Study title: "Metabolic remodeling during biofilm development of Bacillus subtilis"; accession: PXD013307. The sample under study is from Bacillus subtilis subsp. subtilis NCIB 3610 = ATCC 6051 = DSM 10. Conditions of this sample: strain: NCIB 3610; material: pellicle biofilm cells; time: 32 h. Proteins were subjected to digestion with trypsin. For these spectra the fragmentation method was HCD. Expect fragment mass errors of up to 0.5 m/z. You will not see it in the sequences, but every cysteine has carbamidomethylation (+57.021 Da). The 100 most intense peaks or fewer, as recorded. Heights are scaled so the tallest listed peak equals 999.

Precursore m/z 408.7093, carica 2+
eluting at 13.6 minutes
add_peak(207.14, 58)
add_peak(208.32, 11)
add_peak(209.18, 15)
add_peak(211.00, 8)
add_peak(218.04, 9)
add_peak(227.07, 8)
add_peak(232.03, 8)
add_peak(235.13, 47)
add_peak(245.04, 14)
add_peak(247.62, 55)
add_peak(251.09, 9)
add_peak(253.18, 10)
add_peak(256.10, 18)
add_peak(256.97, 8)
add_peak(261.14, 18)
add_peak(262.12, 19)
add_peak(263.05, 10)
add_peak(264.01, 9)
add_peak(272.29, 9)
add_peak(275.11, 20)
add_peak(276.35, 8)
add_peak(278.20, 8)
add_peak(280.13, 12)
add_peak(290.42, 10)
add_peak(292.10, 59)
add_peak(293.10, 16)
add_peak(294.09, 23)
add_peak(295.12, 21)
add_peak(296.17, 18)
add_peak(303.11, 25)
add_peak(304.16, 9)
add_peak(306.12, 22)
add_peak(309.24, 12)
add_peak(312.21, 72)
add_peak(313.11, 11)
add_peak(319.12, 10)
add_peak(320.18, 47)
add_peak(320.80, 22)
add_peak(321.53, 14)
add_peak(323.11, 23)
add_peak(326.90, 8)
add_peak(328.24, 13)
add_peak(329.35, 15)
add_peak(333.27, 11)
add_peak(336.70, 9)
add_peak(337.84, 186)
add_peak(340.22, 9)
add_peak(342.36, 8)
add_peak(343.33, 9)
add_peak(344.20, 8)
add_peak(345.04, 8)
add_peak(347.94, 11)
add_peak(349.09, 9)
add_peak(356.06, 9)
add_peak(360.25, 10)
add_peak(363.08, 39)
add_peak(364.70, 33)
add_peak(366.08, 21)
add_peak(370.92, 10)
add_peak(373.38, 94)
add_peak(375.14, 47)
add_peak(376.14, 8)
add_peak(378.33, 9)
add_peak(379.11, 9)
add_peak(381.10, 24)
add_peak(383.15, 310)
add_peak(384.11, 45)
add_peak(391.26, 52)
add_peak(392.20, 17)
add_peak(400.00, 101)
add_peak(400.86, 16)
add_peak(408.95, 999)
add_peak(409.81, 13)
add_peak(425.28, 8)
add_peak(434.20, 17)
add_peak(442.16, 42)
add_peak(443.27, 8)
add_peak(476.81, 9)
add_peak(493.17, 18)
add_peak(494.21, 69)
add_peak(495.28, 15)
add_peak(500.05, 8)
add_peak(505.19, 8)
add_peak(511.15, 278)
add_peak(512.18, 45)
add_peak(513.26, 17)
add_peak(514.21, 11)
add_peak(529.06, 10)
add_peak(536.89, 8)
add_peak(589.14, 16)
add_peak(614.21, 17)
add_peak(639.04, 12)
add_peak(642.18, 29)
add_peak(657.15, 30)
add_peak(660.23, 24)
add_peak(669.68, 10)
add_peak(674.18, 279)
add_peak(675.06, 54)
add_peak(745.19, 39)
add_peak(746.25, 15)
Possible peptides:
1. AAYQAHR	firm, 99%
PTMs: none
Formula: C35H53N13O10
Monoisotopic mass: 815.4038 Da
Mass error: +0.3 ppm
Backbone bonds with an ion: 6 of 6
From protein: Putative zinc protease AlbF (albF, P71006)
Observed mass: 815.404 Da
Stretches of unproven order: none
Peak annotations:
306.12,b3
312.21,y2
337.84,y5(2+)
373.38,y6(2+)
383.15,y3
384.11,y3 iso1
400.00,parent-H2O(2+)
494.21,y4-NH3
495.28,y4-NH3 iso1
505.19,b5
511.15,y4
512.18,y4 iso1
642.18,b6
674.18,y5
675.06,y5 iso1
745.19,y6
746.25,y6 iso1